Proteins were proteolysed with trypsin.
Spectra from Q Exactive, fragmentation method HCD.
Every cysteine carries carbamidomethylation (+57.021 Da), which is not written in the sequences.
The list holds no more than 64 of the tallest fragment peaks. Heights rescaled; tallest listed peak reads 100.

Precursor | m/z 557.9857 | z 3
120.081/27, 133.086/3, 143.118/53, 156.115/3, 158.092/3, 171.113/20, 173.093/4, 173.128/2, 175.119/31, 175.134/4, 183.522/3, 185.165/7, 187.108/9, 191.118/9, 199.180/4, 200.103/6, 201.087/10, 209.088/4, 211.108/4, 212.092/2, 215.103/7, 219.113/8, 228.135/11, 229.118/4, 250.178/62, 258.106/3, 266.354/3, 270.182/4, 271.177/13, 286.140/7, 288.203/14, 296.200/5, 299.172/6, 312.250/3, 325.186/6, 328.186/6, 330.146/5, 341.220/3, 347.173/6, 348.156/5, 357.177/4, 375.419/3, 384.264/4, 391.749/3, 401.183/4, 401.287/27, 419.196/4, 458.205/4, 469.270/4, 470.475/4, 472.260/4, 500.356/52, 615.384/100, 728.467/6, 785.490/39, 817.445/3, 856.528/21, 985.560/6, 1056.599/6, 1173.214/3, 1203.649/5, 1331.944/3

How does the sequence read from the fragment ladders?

With a charge of 3+, the precursor at m/z 557.9857 amounts to 1670.935 Da as a neutral molecule.

y series (read from the C-terminus; start 19.018, water plus a proton):
y1 175.119: +156.101 = R
y2 288.203: +113.084 = L/I
y3 401.287: +113.084 = L/I
y4 500.356: +99.069 = V
y5 615.384: +115.028 = D
y6 728.467: +113.083 = L/I
y7 785.490: +57.023 = G
y8 856.528: +71.038 = A
y9 985.560: +129.032 = E
y10 1056.599: +71.039 = A
Mass difference, last y ion to MH+: 615.34 = unidentified residues

b ladder from the N-terminus, baseline proton = 1.007:
b2 171.113: +170.106 = possibly A + V, or G + L/I (order not shown)
b3 270.182: +99.069 = V

Joining the ladders at b 270.182 and y 1056.599: 346.17 = unidentified residues

From these steps alone: {170.106}V{346.17}AEAGLDVLLR. Each L may be isoleucine.

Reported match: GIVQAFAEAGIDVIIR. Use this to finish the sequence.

- GI: calculated 170.106, observed 170.106
- QAF: calculated 346.164, observed 346.17
Whole peptide: calculated 1670.936 Da, measured 1670.935.

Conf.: 99%
Assignments: 120.081 is imm F, 143.118 is a2+, 158.092 is y1-NH3+, 171.113 is b2+, 173.093 is int AE-CO, 175.119 is y1+, 187.108 is int DV-CO, 191.118 is int AF-CO, 200.103 is int QA, 201.087 is int AE, 215.103 is int DV, 219.113 is int AF, 228.135 is int VQ, 229.118 is int ID, 270.182 is b3+, 271.177 is y2-NH3+, 286.140 is int GID, 288.203 is y2+, 299.172 is int VQA, 328.186 is int IDV, 330.146 is int FAE-H2O, 341.220 is int IVQ, 347.173 is int QAF, 348.156 is int FAE, 357.177 is int AGID, 384.264 is y3-NH3+, 401.287 is y3+, 419.196 is int AFAE, 500.356 is y4+, 615.384 is y5+, 728.467 is y6+, 785.490 is y7+, 856.528 is y8+, 985.560 is y9+, 1056.599 is y10+